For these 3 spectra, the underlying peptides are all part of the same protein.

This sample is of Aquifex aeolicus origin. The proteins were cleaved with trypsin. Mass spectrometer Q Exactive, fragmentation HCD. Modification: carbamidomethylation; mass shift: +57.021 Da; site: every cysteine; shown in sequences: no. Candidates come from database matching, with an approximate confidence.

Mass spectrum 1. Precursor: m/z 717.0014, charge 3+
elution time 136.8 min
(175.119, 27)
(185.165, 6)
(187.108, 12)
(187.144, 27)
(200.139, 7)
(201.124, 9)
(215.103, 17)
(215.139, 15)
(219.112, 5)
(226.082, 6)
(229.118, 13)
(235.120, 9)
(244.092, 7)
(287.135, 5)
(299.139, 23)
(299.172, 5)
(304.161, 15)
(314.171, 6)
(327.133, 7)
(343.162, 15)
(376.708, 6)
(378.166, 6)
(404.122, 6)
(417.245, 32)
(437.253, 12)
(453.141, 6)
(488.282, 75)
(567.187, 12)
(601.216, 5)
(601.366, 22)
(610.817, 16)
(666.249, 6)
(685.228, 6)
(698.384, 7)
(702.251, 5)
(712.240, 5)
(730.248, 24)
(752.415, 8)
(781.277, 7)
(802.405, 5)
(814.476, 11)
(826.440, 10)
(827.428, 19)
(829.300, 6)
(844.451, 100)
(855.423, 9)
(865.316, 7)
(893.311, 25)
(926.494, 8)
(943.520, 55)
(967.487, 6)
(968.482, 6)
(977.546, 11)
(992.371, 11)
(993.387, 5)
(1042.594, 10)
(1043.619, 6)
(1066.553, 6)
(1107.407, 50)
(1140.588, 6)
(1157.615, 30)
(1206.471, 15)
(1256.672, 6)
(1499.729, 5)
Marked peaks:
y1 +R	175.119
y2 +E	304.161
y3 +I	417.245
y4 +A	488.282
y5 +L	601.366
y7 +EN	844.451
y8 +V	943.520
y9 +V	1042.594
y10 +D	1157.615
y11 +V	1256.672
b2 +YY	327.133
b6	730.248
b7 +Y	893.311
b9 +VD	1107.407
b10 +V	1206.471
y2-17	287.135
y6-17	698.384
y7-18	826.440
y7-17	827.428
y8-17	926.494
y10-17	1140.588
b6-18	712.240
a2	299.139
a6	702.251
a7	865.316
internal-VD-28	187.108
internal-VE-28	201.124
internal-VD	215.103
internal-EN-18	226.082
internal-VE	229.118
internal-EN	244.092
internal-NLA	299.172
internal-VDV	314.171
internal-VEN	343.162
internal-YVD	378.166
internal-GGCE	404.122
internal-CEY	453.141
Call: YYGGCEYVDVVENLAIER
How sure: 99%
Next best: nothing close

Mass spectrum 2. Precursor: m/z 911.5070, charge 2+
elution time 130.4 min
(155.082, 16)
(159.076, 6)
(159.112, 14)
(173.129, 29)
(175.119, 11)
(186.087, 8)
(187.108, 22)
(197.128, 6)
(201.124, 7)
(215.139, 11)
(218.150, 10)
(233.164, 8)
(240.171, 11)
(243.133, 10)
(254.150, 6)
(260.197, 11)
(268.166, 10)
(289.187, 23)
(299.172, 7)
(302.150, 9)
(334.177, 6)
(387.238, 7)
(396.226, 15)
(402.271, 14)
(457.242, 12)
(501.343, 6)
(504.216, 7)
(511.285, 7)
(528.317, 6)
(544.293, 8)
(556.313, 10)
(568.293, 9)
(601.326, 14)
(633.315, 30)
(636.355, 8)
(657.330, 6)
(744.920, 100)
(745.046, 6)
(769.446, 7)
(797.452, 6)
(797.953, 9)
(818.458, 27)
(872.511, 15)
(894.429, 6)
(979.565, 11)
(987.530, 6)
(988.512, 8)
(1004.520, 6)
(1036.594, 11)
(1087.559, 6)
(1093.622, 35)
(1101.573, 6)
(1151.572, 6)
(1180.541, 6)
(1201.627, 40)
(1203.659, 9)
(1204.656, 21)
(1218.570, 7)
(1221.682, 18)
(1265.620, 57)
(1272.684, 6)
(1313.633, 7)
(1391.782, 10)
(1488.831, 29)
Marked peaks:
y2 +AK	218.150
y3 +A	289.187
y4 +I	402.271
y5 +V	501.343
y7 +MH	769.446
y9 +PL	979.565
y10 +G	1036.594
y11 +G	1093.622
y12 +Q	1221.682
y14 +GI	1391.782
y15 +P	1488.831
y15^2	744.920
y16^2 +F	818.458
b2 +SV	187.108
b3 +F	334.177
b6 +PGI	601.326
y2-17	201.124
y12-17	1204.656
a2	159.112
internal-PG	155.082
internal-QG	186.087
internal-PGI	268.166
internal-GIQ	299.172
internal-FPG	302.150
internal-PGIQ	396.226
Call: SVFPGIQGGPLMHVIAAK
How sure: 99%
Next best: nothing close

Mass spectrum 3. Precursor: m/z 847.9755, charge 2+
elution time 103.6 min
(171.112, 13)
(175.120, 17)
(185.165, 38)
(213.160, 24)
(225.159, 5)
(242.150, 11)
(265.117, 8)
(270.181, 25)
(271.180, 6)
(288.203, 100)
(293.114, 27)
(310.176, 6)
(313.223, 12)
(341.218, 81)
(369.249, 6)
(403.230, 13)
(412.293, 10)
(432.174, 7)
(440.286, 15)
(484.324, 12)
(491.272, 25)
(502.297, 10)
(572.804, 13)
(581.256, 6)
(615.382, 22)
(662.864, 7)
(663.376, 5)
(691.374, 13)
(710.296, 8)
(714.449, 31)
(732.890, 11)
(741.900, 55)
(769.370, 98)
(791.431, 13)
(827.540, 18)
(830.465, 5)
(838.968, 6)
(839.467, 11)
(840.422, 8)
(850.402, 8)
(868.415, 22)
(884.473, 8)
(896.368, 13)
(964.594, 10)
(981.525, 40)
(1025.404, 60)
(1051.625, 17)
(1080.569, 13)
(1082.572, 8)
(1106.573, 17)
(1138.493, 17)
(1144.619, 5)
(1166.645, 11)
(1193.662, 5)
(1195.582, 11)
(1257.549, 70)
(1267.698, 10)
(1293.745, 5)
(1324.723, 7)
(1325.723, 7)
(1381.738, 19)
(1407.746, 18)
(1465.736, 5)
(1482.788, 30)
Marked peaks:
y1 +R	175.120
y2 +L	288.203
y3 +D	403.230
y4 +V	502.297
y5 +L	615.382
y6 +V	714.449
y7 +I	827.540
y8 +H	964.594
y9 +S	1051.625
y10 +D	1166.645
y11 +T	1267.698
y12 +G	1324.723
y12^2	662.864
y13 +G	1381.738
y13^2	691.374
y14 +T	1482.788
y14^2	741.900
y15^2 +V	791.431
b2 +IV	213.160
b9	868.415
b11 +IV	1080.569
b12 +L	1193.662
b14 +VD	1407.746
y14-18^2	732.890
b9-18	850.402
a2	185.165
a9	840.422
precursor-18^2	838.968
precursor-17^2	839.467
y12 M+1	1325.723
Call: IVTGGTDSHIVLVDLR
How sure: 99%
Next best: nothing close
Likely also present: VAVAVPPQEEEGEEIT/2 at m/z 848.92, with b2 171.112, b3 270.181, b4 341.218, b5 440.286, y11 1257.549

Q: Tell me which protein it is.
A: Serine hydroxymethyltransferase (glyA, O66776).

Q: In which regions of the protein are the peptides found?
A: YYGGCEYVDVVENLAIER (60-77), SVFPGIQGGPLMHVIAAK (249-266), IVTGGTDSHIVLVDLR (303-318).

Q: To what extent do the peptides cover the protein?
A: They account for 52 of the protein's 428 residues (12%).